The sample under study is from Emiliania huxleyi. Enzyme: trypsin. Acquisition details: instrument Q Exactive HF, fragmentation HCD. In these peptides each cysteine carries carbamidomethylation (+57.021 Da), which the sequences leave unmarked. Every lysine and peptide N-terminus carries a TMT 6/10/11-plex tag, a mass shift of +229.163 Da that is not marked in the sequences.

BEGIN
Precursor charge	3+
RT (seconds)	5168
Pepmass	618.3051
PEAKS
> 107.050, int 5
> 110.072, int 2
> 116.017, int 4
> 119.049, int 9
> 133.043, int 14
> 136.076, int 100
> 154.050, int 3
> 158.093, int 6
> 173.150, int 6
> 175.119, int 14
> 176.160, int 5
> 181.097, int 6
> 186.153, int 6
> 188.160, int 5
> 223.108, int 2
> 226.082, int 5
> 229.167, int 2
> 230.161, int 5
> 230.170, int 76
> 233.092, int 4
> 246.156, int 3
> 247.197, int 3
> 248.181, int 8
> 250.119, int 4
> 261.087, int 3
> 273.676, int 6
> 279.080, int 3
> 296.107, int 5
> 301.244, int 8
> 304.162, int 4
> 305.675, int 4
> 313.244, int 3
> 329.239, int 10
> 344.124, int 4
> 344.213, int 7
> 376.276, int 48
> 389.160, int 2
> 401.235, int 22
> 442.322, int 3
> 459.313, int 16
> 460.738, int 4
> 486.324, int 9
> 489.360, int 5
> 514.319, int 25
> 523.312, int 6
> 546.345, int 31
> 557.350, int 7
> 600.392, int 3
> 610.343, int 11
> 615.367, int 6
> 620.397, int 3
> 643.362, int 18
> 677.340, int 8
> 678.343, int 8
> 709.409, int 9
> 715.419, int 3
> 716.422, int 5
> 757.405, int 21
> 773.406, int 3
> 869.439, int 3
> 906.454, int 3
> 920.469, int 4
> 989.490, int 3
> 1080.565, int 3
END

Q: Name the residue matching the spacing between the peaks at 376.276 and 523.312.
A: The gap equals 147.036 and corresponds to methionine (M) with oxidation, which has a residue mass of 147.035.

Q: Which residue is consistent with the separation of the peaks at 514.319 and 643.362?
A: With a residue mass of 129.043, glutamate (E) matches the gap of 129.043.

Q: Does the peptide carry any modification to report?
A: Yes: oxidation on M10.

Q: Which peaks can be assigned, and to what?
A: [(376.28, "y1+ +K"), (523.31, "y2+ +M[Oxidation]"), (610.34, "y3+ +S"), (305.68, "y3++"), (773.41, "y4+ +Y"), (344.21, "b1+ +N"), (401.24, "b2+ +G"), (514.32, "b3+ +L"), (643.36, "b4+ +E"), (757.41, "b5+ +N"), (920.47, "b6+ +Y"), (459.31, "y2-CH4SO+"), (546.35, "y3-CH4SO+"), (273.68, "y3-CH4SO++"), (709.41, "y4-CH4SO+"), (869.44, "y5-CH4SO+"), (486.32, "a3+"), (615.37, "a4+"), (133.04, "imm(C(cam))"), (136.08, "imm(Y)"), (230.17, "whole tag")]

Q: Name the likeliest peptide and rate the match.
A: NGLENYCYSM[Oxidation]K - 0.99

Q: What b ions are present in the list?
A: b1, b2, b3, b4, b5 and b6.

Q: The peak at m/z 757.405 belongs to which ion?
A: It is b5+ at m/z 757.405: the first 5 residues (NGLEN), charge 1+.